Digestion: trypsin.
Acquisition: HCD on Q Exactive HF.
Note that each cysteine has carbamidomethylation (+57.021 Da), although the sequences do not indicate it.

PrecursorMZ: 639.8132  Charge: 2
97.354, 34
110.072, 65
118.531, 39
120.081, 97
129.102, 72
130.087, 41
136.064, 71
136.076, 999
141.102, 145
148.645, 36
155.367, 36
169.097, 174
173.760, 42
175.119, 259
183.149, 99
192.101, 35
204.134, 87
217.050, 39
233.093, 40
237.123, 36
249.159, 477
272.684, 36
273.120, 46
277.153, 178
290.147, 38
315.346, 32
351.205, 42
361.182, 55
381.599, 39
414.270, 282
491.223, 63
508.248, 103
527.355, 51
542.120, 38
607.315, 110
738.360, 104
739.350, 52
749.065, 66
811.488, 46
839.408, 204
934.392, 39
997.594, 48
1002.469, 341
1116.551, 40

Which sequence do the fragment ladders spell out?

The uncharged mass of the precursor at m/z 639.8132 (2+) is 1277.612 Da.

y ladder from the C-terminus, baseline water + proton = 19.018:
y1 175.119: +156.101 = R
y2 290.147: +115.028 = D
y3 361.182: +71.035 = A
y4 508.248: +147.066 = F
y5 607.315: +99.067 = V
y6 738.360: +131.045 = M
y7 839.408: +101.048 = T
y8 1002.469: +163.061 = Y
The whole peptide (MH+) lies 276.15 above the last y ion, matching tentatively L/I + Y, order unknown

So far the sequence reads <276.15>YTMVFADR, with masses in place of the unread parts.

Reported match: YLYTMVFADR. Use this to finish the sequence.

- YL: calculated 276.147, observed 276.15
The whole peptide comes to 1277.611 Da, against 1277.612 measured.

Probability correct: 99%
Fragment ions: 120.08 (imm. F); 136.08 (imm. Y); 175.12 (y1); 233.09 (TM internal); 249.16 (a2); 273.12 (y2-17); 277.15 (b2); 290.15 (y2); 361.18 (y3); 491.22 (y4-17); 508.25 (y4); 607.32 (y5); 738.36 (y6); 839.41 (y7); 1002.47 (y8)